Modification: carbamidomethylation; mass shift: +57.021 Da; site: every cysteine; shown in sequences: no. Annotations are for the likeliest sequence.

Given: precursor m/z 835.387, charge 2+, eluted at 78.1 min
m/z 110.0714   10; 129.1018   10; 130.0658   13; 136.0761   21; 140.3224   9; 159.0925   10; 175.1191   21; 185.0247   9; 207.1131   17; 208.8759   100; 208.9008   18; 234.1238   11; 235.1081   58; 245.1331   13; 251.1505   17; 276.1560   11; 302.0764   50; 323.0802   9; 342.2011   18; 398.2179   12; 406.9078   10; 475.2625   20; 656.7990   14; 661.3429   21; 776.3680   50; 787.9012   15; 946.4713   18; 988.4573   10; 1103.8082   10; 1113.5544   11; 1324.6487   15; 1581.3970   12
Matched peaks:
immonium Y: 136.0761
immonium W: 159.0925
y1: 175.1191
a2: 207.1131
b2: 235.1081
y4: 475.2625
y5: 661.3429
y6: 776.3680
y8: 946.4713
What it could be:
- AYLNDM(ox)GIDWSNVR 90%
Formula: C72H108N20O24S
Explained intensity: 37%
Backbone bonds with an ion: 6 of 13
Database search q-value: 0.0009
Precursor neutral mass: 1668.759 Da
Residues the ladder does not order: A1-Y2, L3-M6, G7-I8, S11-V13

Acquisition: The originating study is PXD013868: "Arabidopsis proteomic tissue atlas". Derived from Arabidopsis thaliana. Digest: trypsin. Fragmentation by HCD; spectra measured on Q Exactive HF.